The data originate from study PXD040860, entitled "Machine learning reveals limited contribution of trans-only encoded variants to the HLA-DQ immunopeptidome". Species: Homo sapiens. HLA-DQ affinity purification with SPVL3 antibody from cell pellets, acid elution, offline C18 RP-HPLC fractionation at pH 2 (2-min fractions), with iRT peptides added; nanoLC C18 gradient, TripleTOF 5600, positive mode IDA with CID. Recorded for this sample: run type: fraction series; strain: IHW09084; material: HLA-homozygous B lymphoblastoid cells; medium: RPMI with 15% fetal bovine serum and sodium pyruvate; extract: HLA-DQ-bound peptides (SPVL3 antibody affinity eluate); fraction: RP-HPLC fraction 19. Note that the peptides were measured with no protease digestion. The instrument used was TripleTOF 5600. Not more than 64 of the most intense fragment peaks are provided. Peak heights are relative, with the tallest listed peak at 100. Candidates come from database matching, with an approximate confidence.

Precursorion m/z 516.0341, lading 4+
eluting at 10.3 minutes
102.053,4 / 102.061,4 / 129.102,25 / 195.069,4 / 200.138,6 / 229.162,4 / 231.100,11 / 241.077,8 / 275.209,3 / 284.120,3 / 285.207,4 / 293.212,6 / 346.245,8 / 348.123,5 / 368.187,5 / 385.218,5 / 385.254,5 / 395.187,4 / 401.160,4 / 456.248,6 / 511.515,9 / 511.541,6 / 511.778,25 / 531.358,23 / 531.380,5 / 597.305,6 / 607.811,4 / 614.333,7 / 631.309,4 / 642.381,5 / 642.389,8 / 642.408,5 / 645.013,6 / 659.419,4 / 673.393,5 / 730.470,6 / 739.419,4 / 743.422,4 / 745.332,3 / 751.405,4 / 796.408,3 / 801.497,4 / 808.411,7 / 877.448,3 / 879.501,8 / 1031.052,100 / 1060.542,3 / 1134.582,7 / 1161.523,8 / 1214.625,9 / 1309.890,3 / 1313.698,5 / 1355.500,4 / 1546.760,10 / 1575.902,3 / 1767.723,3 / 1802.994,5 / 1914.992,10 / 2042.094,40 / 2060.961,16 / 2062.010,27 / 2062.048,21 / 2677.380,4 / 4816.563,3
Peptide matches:
  EETVRKAM[+15.9949]EAVAAQGKAKK (probable)
Modified residues: oxidation on M8; Calculated monoisotopic mass: 2060.1048 Da; Matched intensity: 46%; Bonds covered: 8 of 18; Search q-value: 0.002; From protein: Phosphoglycerate mutase 1 (PGAM1, P18669); Neutral mass: 2060.107 Da
Interpreted peaks: 102.053 a1, 129.102 y1-H2O, 229.162 y4-NH3²⁺, 231.100 a2, 275.209 y2, 346.245 y3, 348.123 int(AM[+15.9949]E), 385.218 int(AQGK), 385.254 int(GKAK), 511.541 p-H2O⁴⁺, 511.778 p-NH3⁴⁺, 531.358 y5, 597.305 b5-H2O, 642.389 y6-NH3, 659.419 y6, 730.470 y7, 801.497 y8, 1031.052 p²⁺, 1802.994 y17, 1914.992 b18